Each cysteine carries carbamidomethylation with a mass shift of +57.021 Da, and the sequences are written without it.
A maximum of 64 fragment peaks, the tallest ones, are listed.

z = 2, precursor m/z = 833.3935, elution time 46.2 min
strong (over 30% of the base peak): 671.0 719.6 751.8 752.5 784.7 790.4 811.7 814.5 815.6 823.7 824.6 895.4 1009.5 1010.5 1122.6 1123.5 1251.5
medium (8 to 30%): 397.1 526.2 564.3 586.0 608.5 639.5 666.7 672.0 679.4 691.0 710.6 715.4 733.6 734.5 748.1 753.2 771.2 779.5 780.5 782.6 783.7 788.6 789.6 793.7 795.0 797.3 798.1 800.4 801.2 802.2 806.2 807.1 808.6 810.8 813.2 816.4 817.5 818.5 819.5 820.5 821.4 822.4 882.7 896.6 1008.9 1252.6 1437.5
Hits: {"EVSVELNDTDSSAATK": "very high, 99%"}
Mods: none | Chemical formula: C67H112N18O31 | Monoisotopic mass: 1664.7741 Da | Bonds covered: 8 of 15 | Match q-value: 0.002 | Source protein: Outer surface protein A (ospA, P0CL66) | Precursor neutral mass: 1664.772 Da | Cleavage: one end was not made by the enzyme | Order not fixed by the main ion series: E1-V2, S3-V4, S11-K16
Ions assigned: 526.2 b5-H2O; 564.3 y6; 679.4 y7; 719.6 y14^2+; 780.5 y8; 824.6 precursor-H2O^2+; 895.4 y9; 896.6 y9 M+1; 1009.5 y10; 1010.5 y10 M+1; 1122.6 y11; 1123.5 y11 M+1; 1251.5 y12; 1252.6 y12 M+1

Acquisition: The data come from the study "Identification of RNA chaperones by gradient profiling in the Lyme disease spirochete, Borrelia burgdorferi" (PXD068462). Sample: Borreliella burgdorferi. Gradient profiling of Borrelia burgdorferi lysate on a glycerol gradient to find RNA-binding proteins that co-sediment with small RNAs and nascent mRNAs. Proteins in each gradient fraction of one lysate were identified by label-free LC-MS/MS; candidate proteins were then tested for RNA chaperone activity in vitro. Conditions of this sample: run type: fraction series; strain: B31-5A4; material: cell lysate; medium: BSK-II medium; extract: glycerol gradient 10-40% fraction; fraction: fraction 1. The sample was digested using trypsin. Instrument: LTQ Orbitrap Velos (fragmentation by CID). MS2 resolution: low (0.5 m/z tolerance).